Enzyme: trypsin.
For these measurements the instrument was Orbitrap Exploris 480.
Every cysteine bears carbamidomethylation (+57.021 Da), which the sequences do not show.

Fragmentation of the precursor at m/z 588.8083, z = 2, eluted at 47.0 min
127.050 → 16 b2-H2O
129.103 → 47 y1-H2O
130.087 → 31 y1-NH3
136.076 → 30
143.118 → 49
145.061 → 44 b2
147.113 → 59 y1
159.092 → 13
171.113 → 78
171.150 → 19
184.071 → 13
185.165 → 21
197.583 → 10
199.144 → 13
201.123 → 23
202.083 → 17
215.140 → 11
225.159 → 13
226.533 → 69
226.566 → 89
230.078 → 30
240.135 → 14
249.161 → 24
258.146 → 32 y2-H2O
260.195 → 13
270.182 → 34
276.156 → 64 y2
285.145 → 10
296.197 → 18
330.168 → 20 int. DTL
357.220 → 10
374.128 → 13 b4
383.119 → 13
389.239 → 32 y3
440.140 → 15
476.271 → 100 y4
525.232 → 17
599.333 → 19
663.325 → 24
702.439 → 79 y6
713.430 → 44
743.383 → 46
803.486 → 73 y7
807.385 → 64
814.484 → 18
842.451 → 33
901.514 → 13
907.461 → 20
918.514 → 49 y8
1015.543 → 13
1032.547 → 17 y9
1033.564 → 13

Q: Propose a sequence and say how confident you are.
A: GSNDTLLSIEK
Posterior probability: 99%

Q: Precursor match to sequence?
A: A theoretical m/z of 588.8090 puts the error at -1.1 ppm.

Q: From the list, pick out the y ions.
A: y1, y2, y3, y4, y6, y7, y8 and y9.